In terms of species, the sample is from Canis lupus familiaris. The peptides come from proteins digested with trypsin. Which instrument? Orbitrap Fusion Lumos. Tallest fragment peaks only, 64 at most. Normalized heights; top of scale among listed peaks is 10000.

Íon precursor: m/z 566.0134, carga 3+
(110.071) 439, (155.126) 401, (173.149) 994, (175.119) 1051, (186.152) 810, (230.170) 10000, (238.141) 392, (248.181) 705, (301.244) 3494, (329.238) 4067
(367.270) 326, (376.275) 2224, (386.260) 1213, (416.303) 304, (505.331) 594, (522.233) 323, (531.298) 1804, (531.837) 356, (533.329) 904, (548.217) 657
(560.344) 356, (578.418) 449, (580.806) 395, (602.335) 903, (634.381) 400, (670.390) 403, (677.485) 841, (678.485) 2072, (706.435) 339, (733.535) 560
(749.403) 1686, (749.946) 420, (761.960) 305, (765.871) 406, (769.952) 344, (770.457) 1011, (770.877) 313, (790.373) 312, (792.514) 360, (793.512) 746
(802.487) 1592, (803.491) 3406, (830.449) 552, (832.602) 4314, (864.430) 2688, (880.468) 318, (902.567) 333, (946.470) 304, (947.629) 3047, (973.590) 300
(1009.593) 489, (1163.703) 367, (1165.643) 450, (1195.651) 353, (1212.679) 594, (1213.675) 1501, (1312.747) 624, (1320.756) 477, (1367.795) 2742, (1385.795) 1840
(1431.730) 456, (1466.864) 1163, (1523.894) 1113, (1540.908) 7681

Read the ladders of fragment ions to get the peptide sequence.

The precursor ion at m/z 566.0134 carries charge 3+, so its neutral mass is 1695.018 Da.

y series, reading in from the C-terminus, initial value water plus a proton (19.018):
y1 376.275: +357.257 = K(+229.16)
y2 733.535: +357.260 = K(+229.16)
y3 832.602: +99.067 = V
y4 947.629: +115.027 = D
y6 1163.703: +216.074 = a gap that may be C + L/I, or D + T, or E + S (this step gives no order)
y8 1367.795: +204.092 = a gap that may be F + G (this step gives no order)
Delta mass, final y ion to intact peptide (MH+): 328.23 = V with the terminal +229.16

From the N-terminus, the b series, with one proton (1.007) as its origin:
b1 329.238: +328.231 = V with the terminal +229.16
b2 386.260: +57.022 = G
b3 533.329: +147.069 = F
b4 634.381: +101.052 = T
b5 749.403: +115.022 = D
b6 864.430: +115.027 = D
b8 1320.756: +456.326 = a gap that may be K(+229.16) + V (this step gives no order)
MH+ minus water minus the last b ion: 357.26 = K(+229.16)

Peptide matched to the spectrum: (+229.16)-VGFTDDVK(+229.16)K(+229.16), computed mass 1695.018 Da.

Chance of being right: 0.99
Fragment assignments:
230.170 tag ion
301.244 a1
329.238 b1
367.270 y2++
376.275 y1
386.260 b2
505.331 a3
531.837 y5++
533.329 b3
634.381 b4
733.535 y2
749.403 b5
832.602 y3
864.430 b6
947.629 y4
1163.703 y6
1320.756 b8
1367.795 y8